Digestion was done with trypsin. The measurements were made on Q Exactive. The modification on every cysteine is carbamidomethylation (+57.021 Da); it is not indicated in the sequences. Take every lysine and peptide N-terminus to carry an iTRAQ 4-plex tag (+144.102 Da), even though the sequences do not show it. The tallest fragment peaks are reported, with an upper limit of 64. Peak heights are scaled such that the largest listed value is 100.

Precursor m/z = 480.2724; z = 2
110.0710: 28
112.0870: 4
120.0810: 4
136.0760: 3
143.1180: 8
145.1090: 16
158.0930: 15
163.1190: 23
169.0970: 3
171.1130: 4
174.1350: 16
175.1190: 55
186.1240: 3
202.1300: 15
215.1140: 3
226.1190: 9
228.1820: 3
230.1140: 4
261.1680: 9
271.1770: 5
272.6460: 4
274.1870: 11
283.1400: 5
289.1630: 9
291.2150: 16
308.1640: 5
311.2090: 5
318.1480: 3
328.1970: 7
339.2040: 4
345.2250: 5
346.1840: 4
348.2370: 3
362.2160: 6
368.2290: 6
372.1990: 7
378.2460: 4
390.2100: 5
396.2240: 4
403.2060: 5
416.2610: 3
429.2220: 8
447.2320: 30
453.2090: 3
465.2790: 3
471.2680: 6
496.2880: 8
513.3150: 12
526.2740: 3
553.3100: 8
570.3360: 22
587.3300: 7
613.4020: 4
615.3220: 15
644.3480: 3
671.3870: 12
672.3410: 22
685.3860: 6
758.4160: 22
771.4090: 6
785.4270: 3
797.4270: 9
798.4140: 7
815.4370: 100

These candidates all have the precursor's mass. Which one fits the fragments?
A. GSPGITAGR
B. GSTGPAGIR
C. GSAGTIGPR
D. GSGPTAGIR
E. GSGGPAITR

Answer: B

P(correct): 99%
Peak identities: 175.12 y(1)+; 345.23 y(3)+; 416.26 y(4)+; 513.32 y(5)+; 570.34 y(6)+; 671.39 y(7)+; 758.42 y(8)+; 202.13 b(1)+; 289.16 b(2)+; 390.21 b(3)+; 447.23 b(4)+; 615.32 b(6)+; 672.34 b(7)+; 785.43 b(8)+; 158.09 y(1)-NH3+; 271.18 y(2)-NH3+; 328.20 y(3)-NH3+; 496.29 y(5)-NH3+; 553.31 y(6)-NH3+; 372.20 b(3)-H2O+; 429.22 b(4)-H2O+; 526.27 b(5)-H2O+; 174.14 a(1)+; 261.17 a(2)+; 362.22 a(3)+; 587.33 a(6)+; 644.35 a(7)+; 471.27 precursor-H2O++; 143.12 internal-GI-CO; 169.10 internal-PA; 171.11 internal-GI; 226.12 internal-GPA; 283.14 internal-GPAG; 339.20 internal-PAGI; 112.09 imm R-NH3; 145.11 tag ion